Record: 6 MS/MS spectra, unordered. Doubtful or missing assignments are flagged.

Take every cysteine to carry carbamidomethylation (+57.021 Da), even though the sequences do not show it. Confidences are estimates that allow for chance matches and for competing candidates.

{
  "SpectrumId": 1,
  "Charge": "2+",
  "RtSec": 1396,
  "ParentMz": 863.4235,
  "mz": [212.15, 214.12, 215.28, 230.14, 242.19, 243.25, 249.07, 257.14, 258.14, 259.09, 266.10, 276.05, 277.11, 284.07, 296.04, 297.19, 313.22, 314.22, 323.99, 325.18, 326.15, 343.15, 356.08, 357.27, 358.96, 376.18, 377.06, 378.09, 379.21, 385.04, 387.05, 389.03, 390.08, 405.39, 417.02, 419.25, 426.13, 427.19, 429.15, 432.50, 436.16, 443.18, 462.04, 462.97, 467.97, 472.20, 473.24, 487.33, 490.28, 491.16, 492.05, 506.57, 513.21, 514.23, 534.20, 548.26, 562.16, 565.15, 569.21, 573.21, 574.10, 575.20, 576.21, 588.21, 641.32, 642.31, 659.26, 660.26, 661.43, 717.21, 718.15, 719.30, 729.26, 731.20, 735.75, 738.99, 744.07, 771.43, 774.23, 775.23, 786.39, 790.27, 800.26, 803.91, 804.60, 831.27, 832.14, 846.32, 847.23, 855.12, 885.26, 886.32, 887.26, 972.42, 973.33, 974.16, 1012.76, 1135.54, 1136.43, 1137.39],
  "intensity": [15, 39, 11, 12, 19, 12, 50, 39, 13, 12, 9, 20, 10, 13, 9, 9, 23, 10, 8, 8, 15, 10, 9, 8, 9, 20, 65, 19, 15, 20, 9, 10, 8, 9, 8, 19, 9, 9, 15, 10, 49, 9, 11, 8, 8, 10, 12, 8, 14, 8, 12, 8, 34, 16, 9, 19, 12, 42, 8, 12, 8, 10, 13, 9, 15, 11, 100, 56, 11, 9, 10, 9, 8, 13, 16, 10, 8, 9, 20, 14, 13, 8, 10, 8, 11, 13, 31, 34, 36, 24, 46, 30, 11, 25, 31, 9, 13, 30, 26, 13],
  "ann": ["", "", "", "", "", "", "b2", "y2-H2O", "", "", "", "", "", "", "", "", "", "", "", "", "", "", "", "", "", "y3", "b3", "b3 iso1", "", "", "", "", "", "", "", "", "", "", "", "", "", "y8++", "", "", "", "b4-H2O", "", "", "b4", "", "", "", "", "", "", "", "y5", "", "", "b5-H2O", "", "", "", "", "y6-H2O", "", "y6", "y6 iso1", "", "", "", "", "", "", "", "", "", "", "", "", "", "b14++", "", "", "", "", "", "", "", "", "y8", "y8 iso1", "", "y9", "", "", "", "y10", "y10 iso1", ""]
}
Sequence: TM[Oxidation]QLTYSPEPGETKK [weak]; alternatively TM[Oxidation]QITYSPEPGETKK [weak]

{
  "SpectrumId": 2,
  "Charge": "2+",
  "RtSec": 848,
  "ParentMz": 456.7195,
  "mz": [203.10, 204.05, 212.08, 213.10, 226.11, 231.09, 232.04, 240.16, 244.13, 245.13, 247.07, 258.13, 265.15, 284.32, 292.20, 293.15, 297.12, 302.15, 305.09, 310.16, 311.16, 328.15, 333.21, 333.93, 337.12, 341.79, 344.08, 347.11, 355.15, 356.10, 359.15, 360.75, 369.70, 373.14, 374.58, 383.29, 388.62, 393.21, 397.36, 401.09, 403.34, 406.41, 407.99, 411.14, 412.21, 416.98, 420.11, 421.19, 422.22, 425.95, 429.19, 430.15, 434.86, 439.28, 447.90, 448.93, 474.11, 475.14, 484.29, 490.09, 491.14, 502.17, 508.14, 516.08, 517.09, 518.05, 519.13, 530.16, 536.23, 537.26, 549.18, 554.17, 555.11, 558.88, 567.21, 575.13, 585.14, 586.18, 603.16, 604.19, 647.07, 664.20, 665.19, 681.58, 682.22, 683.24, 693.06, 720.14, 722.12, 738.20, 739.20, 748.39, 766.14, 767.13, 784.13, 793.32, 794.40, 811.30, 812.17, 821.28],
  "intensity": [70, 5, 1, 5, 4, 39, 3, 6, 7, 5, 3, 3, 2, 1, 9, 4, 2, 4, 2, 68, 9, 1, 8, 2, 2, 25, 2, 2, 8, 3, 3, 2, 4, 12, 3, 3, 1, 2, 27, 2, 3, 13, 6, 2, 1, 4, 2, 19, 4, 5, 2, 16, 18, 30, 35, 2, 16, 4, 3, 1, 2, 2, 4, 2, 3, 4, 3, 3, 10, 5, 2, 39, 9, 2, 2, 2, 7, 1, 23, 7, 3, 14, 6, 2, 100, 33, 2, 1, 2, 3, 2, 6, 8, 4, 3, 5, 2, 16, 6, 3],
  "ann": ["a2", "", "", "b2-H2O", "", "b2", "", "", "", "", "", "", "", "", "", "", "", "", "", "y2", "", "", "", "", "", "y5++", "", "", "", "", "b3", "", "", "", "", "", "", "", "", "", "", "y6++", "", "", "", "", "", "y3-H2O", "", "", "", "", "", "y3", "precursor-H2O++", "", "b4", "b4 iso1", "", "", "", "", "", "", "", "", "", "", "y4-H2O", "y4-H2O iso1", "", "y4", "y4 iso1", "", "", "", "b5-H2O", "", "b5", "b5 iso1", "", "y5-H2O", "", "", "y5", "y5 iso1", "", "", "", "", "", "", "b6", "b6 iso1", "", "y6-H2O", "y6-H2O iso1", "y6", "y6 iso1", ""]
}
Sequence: TEKDEYK [very strong]

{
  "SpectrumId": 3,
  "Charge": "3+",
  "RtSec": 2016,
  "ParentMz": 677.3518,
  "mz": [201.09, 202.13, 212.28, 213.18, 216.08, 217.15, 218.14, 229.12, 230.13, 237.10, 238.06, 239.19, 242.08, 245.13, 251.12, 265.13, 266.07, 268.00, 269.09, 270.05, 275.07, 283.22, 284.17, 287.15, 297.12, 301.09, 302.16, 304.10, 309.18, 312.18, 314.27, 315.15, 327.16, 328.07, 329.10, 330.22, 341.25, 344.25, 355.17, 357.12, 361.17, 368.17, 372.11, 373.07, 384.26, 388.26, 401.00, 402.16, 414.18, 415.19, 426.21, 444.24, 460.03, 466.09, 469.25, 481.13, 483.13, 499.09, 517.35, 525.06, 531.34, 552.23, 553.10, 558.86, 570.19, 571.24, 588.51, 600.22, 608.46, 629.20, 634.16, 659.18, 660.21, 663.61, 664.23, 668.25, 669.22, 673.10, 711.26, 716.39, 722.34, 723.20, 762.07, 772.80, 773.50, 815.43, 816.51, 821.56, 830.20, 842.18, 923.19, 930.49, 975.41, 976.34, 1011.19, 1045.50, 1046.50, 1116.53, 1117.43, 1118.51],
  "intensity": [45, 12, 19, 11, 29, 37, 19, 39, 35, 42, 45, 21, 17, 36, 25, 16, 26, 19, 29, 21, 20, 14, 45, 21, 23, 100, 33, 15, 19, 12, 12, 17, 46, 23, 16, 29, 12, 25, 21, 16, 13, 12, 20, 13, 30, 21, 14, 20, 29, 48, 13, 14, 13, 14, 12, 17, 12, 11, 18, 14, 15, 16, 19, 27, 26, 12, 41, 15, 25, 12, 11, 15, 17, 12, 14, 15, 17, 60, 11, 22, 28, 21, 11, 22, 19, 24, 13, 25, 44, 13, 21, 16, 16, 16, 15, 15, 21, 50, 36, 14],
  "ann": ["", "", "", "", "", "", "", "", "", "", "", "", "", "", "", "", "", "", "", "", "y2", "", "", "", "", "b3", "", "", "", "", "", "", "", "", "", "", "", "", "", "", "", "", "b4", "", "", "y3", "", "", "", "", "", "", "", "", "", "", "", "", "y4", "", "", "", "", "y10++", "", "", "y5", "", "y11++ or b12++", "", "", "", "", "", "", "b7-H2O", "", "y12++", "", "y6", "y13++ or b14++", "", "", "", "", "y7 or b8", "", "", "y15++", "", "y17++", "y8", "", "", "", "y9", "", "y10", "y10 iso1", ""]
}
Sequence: ANDANTVEVADDVKAELKK [very strong]

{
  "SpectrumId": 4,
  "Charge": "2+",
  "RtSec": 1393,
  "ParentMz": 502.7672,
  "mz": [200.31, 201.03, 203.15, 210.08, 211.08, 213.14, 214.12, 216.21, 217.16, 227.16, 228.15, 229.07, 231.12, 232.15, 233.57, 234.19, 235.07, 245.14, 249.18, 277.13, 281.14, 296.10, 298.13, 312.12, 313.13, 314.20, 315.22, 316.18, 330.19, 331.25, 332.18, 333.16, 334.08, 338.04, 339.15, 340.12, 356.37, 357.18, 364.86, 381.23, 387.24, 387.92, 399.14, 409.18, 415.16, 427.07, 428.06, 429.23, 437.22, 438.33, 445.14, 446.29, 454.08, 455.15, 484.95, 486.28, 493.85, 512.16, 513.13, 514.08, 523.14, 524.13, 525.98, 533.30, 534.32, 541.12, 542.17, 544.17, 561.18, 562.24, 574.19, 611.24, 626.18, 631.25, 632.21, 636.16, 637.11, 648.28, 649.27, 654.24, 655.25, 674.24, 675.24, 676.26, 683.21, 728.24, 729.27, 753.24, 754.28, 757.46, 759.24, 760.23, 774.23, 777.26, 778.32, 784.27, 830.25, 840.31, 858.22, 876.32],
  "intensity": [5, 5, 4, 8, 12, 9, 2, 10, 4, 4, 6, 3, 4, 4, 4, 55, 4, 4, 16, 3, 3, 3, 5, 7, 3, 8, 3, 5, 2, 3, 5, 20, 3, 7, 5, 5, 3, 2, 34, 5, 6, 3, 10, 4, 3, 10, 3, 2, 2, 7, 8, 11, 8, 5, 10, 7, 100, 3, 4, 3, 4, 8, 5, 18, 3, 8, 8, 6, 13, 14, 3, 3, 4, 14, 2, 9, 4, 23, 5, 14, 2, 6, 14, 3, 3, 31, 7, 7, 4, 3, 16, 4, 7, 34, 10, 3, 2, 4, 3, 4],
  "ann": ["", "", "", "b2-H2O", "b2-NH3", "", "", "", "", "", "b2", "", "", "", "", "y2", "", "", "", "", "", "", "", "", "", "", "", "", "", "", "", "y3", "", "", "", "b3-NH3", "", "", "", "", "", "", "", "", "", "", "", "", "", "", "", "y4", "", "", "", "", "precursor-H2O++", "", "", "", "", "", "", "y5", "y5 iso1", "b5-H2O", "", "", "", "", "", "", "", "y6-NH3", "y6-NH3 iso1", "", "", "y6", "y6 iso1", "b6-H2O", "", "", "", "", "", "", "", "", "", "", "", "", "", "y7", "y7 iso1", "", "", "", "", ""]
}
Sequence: QVEDSLVSK [very strong]

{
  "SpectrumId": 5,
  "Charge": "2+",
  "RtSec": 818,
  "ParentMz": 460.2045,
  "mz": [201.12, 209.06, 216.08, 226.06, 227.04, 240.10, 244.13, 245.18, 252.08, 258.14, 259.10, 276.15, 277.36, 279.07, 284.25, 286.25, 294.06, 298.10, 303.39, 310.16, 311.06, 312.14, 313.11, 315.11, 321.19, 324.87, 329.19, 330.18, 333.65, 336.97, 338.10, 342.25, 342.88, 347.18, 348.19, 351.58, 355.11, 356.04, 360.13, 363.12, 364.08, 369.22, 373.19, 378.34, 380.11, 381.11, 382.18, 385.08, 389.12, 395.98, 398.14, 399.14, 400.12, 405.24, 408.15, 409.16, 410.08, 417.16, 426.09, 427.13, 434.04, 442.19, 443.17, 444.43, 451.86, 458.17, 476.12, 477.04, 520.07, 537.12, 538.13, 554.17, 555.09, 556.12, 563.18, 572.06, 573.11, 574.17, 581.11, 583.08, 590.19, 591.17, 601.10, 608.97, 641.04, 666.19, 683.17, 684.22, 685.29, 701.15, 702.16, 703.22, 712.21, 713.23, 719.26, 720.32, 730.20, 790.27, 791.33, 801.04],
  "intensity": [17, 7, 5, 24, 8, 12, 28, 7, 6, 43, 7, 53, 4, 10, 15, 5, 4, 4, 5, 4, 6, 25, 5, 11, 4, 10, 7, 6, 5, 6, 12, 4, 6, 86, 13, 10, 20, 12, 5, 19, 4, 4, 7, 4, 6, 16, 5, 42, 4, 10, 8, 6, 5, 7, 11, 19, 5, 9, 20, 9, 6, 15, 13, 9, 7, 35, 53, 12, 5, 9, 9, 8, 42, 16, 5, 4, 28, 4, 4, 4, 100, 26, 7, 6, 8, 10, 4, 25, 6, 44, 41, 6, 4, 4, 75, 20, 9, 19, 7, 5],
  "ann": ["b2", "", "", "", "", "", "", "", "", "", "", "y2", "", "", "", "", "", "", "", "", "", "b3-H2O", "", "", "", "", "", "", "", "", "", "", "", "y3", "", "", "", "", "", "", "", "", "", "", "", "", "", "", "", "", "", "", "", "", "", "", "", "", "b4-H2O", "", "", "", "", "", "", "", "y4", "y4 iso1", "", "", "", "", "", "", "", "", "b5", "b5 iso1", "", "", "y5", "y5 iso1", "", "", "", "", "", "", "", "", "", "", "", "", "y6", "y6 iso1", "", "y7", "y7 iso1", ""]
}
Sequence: EAENEAEK [very strong]

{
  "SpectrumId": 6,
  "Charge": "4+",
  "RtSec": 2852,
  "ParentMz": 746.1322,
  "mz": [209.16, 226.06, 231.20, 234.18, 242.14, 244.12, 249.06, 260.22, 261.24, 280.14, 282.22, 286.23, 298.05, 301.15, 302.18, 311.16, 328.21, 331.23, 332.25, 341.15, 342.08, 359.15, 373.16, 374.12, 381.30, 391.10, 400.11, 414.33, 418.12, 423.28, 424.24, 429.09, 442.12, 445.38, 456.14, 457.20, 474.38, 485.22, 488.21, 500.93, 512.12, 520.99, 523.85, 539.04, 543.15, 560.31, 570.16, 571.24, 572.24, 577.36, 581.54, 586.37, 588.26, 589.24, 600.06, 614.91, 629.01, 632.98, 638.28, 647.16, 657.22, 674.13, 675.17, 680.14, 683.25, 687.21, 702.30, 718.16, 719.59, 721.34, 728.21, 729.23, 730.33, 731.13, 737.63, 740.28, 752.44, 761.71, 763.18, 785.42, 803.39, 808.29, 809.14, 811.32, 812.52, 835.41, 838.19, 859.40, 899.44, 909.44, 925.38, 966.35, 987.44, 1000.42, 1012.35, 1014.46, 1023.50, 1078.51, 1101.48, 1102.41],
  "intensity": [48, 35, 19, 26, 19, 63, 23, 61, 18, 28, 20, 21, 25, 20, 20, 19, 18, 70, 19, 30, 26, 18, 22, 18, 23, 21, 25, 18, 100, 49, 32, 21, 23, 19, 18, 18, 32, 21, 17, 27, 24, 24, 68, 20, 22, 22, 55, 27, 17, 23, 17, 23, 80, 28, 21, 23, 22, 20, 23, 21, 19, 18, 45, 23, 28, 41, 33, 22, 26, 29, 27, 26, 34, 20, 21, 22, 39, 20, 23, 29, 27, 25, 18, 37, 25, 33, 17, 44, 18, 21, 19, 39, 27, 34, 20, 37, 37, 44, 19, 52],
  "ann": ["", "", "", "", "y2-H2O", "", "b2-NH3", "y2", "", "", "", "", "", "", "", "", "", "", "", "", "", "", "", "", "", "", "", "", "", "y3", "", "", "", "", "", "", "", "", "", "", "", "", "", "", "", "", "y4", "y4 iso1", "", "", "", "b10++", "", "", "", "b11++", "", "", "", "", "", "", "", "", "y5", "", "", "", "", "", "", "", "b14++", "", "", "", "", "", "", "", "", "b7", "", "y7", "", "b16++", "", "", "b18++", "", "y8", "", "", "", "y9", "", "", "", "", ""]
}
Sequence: KHVDTVQYSLGSGSPLAGGDSNGALFYIK [very strong]

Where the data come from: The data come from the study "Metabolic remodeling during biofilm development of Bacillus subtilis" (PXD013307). The sample under study is from Bacillus subtilis subsp. subtilis NCIB 3610 = ATCC 6051 = DSM 10. Conditions of this sample: strain: NCIB 3610; material: pellicle biofilm cells; time: 28 h. Peptides were generated by digestion with trypsin. Tandem mass spectra were obtained by HCD. MS2 resolution: low (0.5 m/z tolerance).